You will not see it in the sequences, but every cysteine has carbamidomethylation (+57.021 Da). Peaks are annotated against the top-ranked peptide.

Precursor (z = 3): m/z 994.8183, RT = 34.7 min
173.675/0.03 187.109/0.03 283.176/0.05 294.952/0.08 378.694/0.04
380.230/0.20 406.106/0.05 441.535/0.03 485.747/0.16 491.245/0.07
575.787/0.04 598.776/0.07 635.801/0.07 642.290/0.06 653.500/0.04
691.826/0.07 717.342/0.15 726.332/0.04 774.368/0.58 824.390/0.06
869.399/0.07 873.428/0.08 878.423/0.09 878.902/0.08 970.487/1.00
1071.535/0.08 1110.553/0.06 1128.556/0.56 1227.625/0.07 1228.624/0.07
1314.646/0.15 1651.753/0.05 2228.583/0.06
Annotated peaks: {"y5": 491.25, "y7 +PE": 717.34, "y8 +G": 774.37, "y9 +V": 873.43, "y10 +P": 970.49, "y10 2+": 485.75, "y11 +T": 1071.54, "y12 +G": 1128.56, "y13 +V": 1227.63, "y14 +S": 1314.65, "y12-H2O": 1110.55, "b17-NH3": 1651.75, "b18-H2O 2+": 869.40, "int SV": 187.11, "int PGK": 283.18, "int PPGK": 380.23, "y13 13C": 1228.62}
Best match: LSSPPGKPEDSSSVDGQSVGTPVGPETGGEK
How sure: 90%
Modified residues: none
Formula: C124H200N34O51
Precursor error: +7.7 ppm
Protein: GON-4-like protein (GON4L, Q3T8J9)
Position in protein: 1424-1454
Protein's organism: Homo sapiens

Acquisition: This sample is of Homo sapiens origin. The protease used was trypsin. Note that fragmentation was by HCD.